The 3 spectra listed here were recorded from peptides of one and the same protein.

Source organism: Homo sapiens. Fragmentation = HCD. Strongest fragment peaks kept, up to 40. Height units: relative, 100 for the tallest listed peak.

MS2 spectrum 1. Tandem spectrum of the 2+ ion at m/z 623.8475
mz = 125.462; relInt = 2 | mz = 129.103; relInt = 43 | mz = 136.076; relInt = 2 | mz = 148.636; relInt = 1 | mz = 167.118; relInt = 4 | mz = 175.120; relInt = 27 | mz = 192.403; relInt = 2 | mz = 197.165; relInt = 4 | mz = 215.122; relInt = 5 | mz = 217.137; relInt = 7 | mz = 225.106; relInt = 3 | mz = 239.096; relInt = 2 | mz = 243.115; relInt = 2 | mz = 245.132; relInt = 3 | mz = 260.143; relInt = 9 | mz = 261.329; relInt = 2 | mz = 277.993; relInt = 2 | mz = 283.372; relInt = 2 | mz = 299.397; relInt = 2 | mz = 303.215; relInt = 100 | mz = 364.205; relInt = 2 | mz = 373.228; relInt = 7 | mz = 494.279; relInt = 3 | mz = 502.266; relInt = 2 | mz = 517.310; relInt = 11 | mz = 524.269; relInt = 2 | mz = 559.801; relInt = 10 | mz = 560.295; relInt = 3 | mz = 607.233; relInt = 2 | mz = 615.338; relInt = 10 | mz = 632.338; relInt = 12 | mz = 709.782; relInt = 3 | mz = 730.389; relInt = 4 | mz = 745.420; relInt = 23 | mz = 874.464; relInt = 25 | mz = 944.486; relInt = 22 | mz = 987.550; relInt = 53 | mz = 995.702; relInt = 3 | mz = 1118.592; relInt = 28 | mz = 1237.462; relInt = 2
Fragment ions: 175.120 y1; 303.215 y2; 517.310 y4; 632.338 y5; 745.420 y6; 874.464 y7; 987.550 y8; 494.279 y8(2+); 1118.592 y9; 559.801 y9(2+); 260.143 b2; 373.228 b3; 502.266 b4; 730.389 b6; 944.486 b8; 243.115 b2-17; 615.338 precursor-17(2+); 217.137 int. ML-28; 245.132 int. ML
Peptide candidates: {"KMLELDVDKR": "99%"}

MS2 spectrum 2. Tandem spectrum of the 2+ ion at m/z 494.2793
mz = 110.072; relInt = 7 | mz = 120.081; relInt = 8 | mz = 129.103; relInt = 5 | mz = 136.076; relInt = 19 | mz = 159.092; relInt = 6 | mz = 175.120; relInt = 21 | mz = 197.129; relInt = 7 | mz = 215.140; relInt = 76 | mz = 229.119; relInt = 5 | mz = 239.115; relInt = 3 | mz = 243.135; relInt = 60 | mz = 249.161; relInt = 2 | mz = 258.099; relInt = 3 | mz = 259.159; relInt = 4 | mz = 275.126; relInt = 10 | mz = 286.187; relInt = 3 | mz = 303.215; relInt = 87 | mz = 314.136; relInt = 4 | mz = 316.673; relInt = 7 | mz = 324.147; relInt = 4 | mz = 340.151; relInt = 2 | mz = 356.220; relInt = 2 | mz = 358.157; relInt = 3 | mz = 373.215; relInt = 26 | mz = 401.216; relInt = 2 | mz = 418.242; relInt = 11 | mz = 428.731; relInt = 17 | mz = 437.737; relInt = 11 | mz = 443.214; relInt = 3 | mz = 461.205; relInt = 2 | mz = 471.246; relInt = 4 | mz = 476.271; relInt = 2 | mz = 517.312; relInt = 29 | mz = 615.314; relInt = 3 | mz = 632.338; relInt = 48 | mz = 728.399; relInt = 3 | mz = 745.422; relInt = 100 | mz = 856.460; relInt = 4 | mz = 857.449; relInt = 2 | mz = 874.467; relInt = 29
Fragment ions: 175.120 y1; 303.215 y2; 418.242 y3; 517.312 y4; 259.159 y4(2+); 632.338 y5; 316.673 y5(2+); 745.422 y6; 373.215 y6(2+); 874.467 y7; 437.737 y7(2+); 243.135 b2; 356.220 b3; 471.246 b4; 286.187 y2-17; 401.216 y3-17; 615.314 y5-17; 728.399 y6-17; 856.460 y7-18; 428.731 y7-18(2+); 215.140 a2; 229.119 int. LD; 443.214 int. LDVD
Peptide candidates: {"LELDVDKR": "99%"}

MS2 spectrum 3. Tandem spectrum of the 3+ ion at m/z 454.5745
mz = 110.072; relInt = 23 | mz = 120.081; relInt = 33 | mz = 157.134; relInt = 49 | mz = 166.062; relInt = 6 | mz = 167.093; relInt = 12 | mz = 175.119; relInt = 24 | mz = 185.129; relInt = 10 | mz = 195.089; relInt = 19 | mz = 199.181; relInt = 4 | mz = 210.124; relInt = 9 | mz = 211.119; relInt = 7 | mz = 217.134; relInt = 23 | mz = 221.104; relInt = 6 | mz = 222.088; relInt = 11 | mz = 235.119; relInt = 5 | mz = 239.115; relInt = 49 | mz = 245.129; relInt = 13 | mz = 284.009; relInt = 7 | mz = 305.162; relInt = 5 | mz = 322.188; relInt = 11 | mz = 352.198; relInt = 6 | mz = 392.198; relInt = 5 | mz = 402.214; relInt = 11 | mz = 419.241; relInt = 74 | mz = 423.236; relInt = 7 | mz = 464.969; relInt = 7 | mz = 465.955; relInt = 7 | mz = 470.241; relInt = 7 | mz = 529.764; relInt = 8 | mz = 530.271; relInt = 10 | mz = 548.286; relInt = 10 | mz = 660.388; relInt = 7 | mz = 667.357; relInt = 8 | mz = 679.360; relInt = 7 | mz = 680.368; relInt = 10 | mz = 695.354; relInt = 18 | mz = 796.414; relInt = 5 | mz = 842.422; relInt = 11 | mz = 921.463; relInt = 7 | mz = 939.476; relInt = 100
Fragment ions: 175.119 y1; 322.188 y2; 419.241 y3; 210.124 y3(2+); 548.286 y4; 695.354 y5; 842.422 y6; 939.476 y7; 470.241 y7(2+); 185.129 b2; 423.236 b4; 667.357 b6; 305.162 y2-17; 402.214 y3-17; 530.271 y4-18; 921.463 y7-18; 529.764 y8-18(2+); 796.414 b7-18; 157.134 a2; 211.119 int. TH-28; 217.134 int. PF-28; 221.104 int. TH-18; 235.119 int. HP; 239.115 int. TH; 245.129 int. PF; 352.198 int. LTH; 392.198 int. PFF; 110.072 H immonium; 120.081 F immonium
Peptide candidates: {"ALTHPFFEPFR": "99%"}

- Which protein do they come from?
  Mitogen-activated protein kinase 13 (MAPK13, O15264).

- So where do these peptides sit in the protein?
  KMLELDVDKR (287-296), LELDVDKR (289-296), ALTHPFFEPFR (302-312).

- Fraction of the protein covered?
  Covered residues: 21/365 (6%).